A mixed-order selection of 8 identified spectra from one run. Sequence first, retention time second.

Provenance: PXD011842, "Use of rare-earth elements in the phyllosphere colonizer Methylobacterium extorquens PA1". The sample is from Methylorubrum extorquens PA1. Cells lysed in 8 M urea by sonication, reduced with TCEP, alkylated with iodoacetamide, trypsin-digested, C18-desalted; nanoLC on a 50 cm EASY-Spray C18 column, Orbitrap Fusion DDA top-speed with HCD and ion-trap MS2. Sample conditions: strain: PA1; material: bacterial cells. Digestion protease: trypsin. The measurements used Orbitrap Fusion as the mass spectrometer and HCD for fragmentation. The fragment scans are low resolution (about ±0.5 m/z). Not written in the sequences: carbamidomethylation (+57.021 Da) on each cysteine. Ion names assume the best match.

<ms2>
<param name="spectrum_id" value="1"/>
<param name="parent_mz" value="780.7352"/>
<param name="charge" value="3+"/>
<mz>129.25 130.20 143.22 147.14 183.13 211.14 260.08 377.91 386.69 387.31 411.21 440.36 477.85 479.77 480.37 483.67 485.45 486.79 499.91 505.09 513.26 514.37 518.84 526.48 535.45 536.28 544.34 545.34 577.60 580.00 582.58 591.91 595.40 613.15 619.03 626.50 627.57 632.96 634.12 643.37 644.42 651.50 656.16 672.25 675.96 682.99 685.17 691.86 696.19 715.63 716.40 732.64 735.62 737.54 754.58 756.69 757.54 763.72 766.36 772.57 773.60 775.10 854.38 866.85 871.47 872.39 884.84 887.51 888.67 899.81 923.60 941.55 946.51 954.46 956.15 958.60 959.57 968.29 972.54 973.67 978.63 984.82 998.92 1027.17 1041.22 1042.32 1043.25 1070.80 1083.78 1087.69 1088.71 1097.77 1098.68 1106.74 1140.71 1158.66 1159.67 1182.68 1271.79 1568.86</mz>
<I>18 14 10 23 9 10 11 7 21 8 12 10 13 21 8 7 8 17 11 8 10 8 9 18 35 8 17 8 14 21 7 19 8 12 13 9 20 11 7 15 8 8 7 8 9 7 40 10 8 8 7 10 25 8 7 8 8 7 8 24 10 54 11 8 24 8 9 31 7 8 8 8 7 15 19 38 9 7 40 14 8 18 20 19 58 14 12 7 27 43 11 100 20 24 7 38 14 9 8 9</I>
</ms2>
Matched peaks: 147.14 = y1, 486.79 = b10^2, 526.48 = b11-18^2, 535.45 = b11^2, 544.34 = y10^2, 580.00 = y11^2, 591.91 = b12^2, 626.50 = y6-17, 627.57 = b13^2 or y12-18^2, 675.96 = y13-18^2, 682.99 = b14-18^2, 685.17 = y13^2, 691.86 = b14^2, 735.62 = y14^2, 754.58 = y7-18, 772.57 = y7, 773.60 = y7 M+1, 775.10 = precursor-18^3, 871.47 = b9, 872.39 = b9 M+1, 887.51 = y8, 888.67 = y8 M+1, 941.55 = y9-17, 954.46 = b10-18, 956.15 = b19^2, 958.60 = y9, 959.57 = y9 M+1, 972.54 = b10, 973.67 = b10 M+1, 984.82 = b20^2, 1041.22 = b21^2, 1087.69 = y10, 1088.71 = y10 M+1, 1097.77 = b22^2, 1106.74 = y21^2, 1140.71 = y11-18, 1158.66 = y11, 1159.67 = y11 M+1, 1182.68 = b12, 1271.79 = y12, 1568.86 = b16
Candidate: AGQSANRADTPLAEADEGRGLIK
Confidence: confident, 99%
Eluted at 41.5 min

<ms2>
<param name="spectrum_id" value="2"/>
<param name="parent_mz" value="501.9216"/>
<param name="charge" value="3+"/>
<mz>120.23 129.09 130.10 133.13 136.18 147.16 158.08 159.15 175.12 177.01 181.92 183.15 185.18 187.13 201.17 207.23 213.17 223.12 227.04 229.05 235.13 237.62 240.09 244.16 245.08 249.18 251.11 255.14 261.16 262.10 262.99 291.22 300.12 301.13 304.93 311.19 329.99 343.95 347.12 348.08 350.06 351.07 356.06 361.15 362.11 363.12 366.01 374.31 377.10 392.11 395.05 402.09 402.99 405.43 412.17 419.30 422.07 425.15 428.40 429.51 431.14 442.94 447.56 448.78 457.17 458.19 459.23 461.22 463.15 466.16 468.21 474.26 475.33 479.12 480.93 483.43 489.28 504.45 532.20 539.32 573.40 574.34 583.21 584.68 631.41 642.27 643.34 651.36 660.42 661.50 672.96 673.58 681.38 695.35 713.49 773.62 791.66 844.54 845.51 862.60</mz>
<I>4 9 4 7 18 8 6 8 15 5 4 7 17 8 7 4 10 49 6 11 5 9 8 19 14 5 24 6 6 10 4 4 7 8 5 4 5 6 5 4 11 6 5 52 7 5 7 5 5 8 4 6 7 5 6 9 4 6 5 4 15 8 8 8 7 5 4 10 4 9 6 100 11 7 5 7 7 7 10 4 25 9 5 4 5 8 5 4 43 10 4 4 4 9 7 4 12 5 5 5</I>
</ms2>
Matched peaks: 136.18 = imm(Y), 175.12 = y1, 223.12 = a2, 237.62 = y4^2, 244.16 = y2-18, 251.11 = b2, 262.10 = y2, 361.15 = y3, 362.11 = y3 M+1, 461.22 = b4-18, 466.16 = b8^2, 474.26 = y4, 475.33 = y4 M+1, 479.12 = b4, 573.40 = y5, 574.34 = y5 M+1, 642.27 = b5, 660.42 = y6, 661.50 = y6 M+1, 695.35 = b6-18
Candidate: SYLDYAMSVIVSR
Confidence: confident, 99%
Eluted at 97.2 min

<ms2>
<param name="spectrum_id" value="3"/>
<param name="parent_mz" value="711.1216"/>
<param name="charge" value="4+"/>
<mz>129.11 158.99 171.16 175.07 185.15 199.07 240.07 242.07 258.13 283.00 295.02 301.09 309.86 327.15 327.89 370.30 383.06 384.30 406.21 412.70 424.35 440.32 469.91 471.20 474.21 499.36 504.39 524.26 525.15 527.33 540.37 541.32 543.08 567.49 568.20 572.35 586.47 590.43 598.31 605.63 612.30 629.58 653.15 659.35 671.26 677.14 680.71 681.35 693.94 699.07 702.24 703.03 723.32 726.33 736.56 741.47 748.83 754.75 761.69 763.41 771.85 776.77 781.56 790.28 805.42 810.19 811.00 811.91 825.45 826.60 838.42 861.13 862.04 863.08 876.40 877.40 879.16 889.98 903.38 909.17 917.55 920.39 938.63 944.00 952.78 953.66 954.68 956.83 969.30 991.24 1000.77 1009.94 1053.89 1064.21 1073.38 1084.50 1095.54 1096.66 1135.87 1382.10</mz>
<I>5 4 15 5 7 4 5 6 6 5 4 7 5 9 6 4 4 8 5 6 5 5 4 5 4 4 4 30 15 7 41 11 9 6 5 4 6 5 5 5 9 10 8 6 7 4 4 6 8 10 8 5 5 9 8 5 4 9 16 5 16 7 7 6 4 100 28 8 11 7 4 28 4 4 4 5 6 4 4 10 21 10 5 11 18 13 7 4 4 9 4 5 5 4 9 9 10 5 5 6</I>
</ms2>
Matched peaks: 171.16 = a2, 175.07 = y1, 199.07 = b2, 327.15 = b3, 440.32 = b4, 524.26 = y4, 540.37 = y15^3, 543.08 = y9^2, 726.33 = y13^2, 761.69 = y14^2, 810.19 = y15^2, 825.45 = b9, 826.60 = b9 M+1, 920.39 = b10-18, 938.63 = b10, 952.78 = y18^2, 1073.38 = y21^2, 1084.50 = y9
Candidate: VVQLAGEAGIALTPAGATHPYGKDPHDR
Confidence: confident, 99%
Eluted at 50.5 min

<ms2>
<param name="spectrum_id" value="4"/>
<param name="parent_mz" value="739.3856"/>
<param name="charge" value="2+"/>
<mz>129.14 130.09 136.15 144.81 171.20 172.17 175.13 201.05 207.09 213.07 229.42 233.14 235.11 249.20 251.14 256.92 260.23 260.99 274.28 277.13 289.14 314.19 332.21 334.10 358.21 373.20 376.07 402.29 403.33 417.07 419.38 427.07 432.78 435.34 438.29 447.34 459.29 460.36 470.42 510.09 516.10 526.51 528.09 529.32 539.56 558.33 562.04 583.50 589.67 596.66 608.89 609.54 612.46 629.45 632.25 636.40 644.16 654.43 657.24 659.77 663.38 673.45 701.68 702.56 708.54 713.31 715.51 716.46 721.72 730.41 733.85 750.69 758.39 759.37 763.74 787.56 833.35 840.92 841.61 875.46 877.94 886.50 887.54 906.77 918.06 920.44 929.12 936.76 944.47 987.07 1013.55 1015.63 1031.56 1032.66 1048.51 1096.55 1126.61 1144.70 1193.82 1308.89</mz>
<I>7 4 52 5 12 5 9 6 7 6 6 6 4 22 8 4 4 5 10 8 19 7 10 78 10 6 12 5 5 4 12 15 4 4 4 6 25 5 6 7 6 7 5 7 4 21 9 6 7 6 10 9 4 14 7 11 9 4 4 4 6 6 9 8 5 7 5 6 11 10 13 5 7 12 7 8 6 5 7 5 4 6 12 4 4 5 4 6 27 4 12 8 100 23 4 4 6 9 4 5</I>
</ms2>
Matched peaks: 136.15 = imm(Y), 171.20 = b2, 175.13 = y1, 274.28 = y2, 334.10 = b3, 402.29 = y3, 419.38 = a4, 447.34 = b4, 459.29 = y4, 460.36 = y4 M+1, 558.33 = y5, 612.46 = y6-17, 629.45 = y6, 730.41 = precursor-18^2, 758.39 = y7, 887.54 = y8, 920.44 = b9, 944.47 = y9, 1013.55 = y10-18, 1031.56 = y10, 1032.66 = y10 M+1, 1126.61 = y11-18, 1144.70 = y11
Candidate: VAYISGEEAVGQVR
Confidence: confident, 99%
Eluted at 48.0 min

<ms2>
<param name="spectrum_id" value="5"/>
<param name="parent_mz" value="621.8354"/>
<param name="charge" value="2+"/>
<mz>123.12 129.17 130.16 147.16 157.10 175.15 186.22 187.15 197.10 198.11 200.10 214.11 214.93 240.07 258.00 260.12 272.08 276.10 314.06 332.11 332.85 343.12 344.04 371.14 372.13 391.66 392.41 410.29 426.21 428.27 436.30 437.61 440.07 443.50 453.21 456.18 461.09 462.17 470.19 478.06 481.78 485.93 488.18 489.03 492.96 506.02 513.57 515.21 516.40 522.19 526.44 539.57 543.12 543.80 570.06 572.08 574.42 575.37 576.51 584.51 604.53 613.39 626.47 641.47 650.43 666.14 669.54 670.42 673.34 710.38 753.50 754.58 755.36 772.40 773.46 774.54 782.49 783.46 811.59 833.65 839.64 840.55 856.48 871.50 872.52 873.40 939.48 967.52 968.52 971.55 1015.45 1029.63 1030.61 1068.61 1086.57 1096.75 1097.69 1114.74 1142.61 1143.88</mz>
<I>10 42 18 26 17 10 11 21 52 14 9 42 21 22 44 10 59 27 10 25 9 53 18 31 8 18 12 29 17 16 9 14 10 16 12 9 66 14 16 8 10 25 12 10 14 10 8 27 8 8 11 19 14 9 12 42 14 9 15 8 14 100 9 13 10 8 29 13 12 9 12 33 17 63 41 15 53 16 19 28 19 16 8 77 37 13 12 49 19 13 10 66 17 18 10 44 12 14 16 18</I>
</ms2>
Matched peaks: 129.17 = y1-18, 147.16 = y1, 186.22 = a2, 197.10 = b2-17, 214.11 = b2, 276.10 = y2, 410.29 = b4, 461.09 = y4, 462.17 = y4 M+1, 574.42 = y5, 669.54 = b6, 670.42 = b6 M+1, 673.34 = y6, 782.49 = b7, 783.46 = b7 M+1, 833.65 = y7, 839.64 = b8, 967.52 = b9, 968.52 = b9 M+1, 1029.63 = y9, 1030.61 = y9 M+1, 1096.75 = b10, 1097.69 = b10 M+1
Candidate: GRPVCVLGQEK
Confidence: confident, 99%
Eluted at 19.6 min

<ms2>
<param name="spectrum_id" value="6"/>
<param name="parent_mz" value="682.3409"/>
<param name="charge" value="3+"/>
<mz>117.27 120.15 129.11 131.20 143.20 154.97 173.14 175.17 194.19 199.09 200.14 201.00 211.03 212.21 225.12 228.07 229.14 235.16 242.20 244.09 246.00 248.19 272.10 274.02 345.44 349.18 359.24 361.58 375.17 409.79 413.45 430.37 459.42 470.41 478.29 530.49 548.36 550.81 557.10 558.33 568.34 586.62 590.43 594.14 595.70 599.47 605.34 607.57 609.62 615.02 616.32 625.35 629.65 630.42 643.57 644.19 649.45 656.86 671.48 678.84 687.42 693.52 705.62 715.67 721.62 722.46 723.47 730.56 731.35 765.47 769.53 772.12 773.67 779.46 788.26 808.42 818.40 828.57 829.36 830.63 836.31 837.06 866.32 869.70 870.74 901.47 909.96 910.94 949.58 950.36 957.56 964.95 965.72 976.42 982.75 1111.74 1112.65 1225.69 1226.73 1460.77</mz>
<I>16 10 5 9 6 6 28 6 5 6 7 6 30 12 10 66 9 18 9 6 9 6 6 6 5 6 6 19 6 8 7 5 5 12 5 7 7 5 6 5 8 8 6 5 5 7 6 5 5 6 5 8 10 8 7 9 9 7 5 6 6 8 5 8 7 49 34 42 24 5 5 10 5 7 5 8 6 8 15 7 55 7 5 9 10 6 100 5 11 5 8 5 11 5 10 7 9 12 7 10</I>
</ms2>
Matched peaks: 120.15 = imm(F), 175.17 = y1, 200.14 = a2, 228.07 = b2, 375.17 = b3, 625.35 = y5, 649.45 = y16^3, 722.46 = y6, 730.56 = y12^2, 836.31 = y14^2, 869.70 = y7, 982.75 = y8, 1111.74 = y9, 1225.69 = y10, 1226.73 = y10 M+1, 1460.77 = b13-17
Candidate: VQFPNPHNELFPGMYVR
Confidence: confident, 99%
Eluted at 71.8 min

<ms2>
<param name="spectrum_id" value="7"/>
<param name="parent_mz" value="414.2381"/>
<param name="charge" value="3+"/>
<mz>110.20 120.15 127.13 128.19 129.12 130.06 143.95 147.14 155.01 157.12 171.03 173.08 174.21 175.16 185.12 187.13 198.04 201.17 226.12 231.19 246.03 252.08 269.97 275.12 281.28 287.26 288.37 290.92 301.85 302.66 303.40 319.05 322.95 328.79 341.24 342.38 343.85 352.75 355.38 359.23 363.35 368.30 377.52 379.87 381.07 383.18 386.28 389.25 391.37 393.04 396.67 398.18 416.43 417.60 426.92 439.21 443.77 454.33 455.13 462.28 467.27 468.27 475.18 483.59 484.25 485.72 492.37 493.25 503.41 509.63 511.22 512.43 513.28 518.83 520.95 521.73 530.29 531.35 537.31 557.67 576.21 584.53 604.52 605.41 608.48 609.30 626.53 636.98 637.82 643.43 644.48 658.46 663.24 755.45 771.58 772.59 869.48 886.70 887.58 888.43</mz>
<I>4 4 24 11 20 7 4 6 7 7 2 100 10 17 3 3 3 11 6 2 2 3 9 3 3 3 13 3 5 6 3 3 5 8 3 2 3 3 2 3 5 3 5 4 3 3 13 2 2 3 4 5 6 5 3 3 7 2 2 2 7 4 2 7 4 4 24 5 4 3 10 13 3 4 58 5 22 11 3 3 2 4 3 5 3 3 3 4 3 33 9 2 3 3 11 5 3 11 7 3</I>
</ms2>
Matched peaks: 173.08 = a2, 175.16 = y1, 201.17 = b2, 288.37 = y2, 328.79 = y8^3, 355.38 = b4, 386.28 = y6^2, 492.37 = y8^2, 520.95 = y9^2, 530.29 = y4, 643.43 = y5, 644.48 = y5 M+1, 771.58 = y6, 772.59 = y6 M+1, 886.70 = y7, 887.58 = y7 M+1
Candidate: SIGPDKLNQLR
Confidence: confident, 99%
Eluted at 35.7 min

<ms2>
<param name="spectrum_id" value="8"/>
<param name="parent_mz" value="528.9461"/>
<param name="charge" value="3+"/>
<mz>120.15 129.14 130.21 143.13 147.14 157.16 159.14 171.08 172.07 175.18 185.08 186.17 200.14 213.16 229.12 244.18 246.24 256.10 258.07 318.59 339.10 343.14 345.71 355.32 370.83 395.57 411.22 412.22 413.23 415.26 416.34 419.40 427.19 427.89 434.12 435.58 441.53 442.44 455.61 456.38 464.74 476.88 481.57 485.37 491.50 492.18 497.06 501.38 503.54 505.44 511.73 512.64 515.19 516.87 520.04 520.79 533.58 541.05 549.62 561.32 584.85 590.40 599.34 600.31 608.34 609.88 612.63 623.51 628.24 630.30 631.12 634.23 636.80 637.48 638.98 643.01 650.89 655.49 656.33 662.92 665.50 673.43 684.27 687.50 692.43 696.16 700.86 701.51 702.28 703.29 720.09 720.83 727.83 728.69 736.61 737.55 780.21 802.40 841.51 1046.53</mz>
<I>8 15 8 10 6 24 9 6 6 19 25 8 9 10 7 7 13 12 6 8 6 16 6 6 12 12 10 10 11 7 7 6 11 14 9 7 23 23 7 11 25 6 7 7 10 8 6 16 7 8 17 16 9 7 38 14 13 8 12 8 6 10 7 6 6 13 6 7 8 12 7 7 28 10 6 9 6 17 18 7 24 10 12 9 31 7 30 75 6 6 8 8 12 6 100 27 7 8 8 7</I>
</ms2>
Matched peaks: 120.15 = imm(F), 157.16 = a2 or y1-18, 175.18 = y1, 185.08 = b2, 256.10 = b3, 491.50 = y13^3, 590.40 = y5, 630.30 = b6 or y10^2, 665.50 = y11^2, 700.86 = y12^2, 703.29 = y6, 736.61 = y13^2
Candidate: IAAAFRDHLTAQDR
Confidence: probable, 95%
Eluted at 29.5 min